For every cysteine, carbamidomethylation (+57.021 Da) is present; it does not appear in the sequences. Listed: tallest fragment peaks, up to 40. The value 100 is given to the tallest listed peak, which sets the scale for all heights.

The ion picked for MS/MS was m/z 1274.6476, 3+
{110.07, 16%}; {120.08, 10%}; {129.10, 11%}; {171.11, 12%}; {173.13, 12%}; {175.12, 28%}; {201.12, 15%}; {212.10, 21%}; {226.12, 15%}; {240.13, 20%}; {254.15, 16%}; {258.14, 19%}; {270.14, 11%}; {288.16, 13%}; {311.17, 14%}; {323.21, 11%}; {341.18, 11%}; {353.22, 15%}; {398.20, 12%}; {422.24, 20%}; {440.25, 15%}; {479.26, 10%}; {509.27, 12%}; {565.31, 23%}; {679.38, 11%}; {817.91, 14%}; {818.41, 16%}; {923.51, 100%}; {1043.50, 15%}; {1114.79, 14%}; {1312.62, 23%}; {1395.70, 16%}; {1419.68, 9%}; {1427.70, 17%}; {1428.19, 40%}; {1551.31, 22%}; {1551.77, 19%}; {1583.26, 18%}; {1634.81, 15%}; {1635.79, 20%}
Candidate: VASISLSPNVPGQIFM[Oxidation]GLM[Oxidation]VNPPKPGDISYDQYVR
Assignment confidence: 0.60
Alternatives: none
Fragment matches: Imm-F 120.08, b2 171.11, y1 175.12, b3-H2O 240.13, int. VPG 254.15, b3 258.14, int. SIS-H2O 270.14, int. SIS 288.16, int. PNV 311.17, int. PPK 323.21, b4-H2O 353.22, int. SPNV 398.20, b5-H2O 440.25, y4 565.31, y14²⁺ 817.91, y14²⁺+i 818.41, y11 1312.62, y25-CH4SO²⁺ 1395.70, y25²⁺ 1427.70, y25²⁺+i 1428.19, y14 1634.81

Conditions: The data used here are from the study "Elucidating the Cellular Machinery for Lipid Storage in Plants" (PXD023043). Species of origin: Nicotiana benthamiana. The sample: material: leaf GFP affinity capture eluate; extract: GFP-Trap pull-down, in-gel trypsin digest. Protease used: trypsin. Data acquired on Q Exactive.